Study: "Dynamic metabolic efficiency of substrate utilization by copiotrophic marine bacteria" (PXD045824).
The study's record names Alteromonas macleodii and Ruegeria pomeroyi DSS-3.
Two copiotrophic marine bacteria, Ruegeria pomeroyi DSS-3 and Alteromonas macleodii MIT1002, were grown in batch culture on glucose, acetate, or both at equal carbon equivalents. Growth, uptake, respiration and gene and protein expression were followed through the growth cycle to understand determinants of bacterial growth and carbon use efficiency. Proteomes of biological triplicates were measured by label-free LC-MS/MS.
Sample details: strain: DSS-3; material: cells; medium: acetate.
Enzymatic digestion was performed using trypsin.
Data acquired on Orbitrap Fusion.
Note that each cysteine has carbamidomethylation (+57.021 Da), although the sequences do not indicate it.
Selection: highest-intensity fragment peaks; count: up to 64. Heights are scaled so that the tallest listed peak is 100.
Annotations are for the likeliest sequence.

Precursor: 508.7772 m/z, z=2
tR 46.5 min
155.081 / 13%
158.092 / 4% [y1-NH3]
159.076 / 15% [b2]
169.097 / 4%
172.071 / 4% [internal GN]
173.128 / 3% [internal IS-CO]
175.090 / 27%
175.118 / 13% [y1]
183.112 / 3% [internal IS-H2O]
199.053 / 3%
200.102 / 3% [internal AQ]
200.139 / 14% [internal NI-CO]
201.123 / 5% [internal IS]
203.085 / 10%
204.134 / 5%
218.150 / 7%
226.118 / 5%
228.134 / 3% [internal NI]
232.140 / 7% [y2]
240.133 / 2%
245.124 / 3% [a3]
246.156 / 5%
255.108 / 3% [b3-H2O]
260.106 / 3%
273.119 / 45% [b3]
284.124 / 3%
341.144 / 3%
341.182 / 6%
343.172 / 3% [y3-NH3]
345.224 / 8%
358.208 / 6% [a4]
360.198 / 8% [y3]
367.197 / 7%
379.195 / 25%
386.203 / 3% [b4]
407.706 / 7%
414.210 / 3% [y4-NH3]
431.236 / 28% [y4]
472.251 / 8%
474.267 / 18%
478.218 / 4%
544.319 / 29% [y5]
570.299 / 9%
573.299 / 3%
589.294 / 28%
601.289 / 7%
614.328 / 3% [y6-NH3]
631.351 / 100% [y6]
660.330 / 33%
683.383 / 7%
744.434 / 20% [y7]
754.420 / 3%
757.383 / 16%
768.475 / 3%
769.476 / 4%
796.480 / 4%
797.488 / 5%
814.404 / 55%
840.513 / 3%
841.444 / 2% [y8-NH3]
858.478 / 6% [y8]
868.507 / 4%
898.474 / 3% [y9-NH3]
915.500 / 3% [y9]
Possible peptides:
- TGNISLAQGR: confident, 99%
Monoisotopic mass: 1015.5411 Da
Mass error: -1.2 ppm
Matched intensity: 49%
Source protein: Serine--glyoxylate transaminase, putative (SPO3029, Q5LP23)
Position in protein: 2-11
Species: Ruegeria pomeroyi
Measured neutral mass: 1015.540 Da
Stretches of unproven order: none
Likely interfering peptide: AMGPADEVAR/2 at m/z 508.75, with b2 203.085, y2 246.156, b3 260.106, y3 345.224, y4 474.267, y5 589.294, y6 660.330, y7 757.383, y8 814.404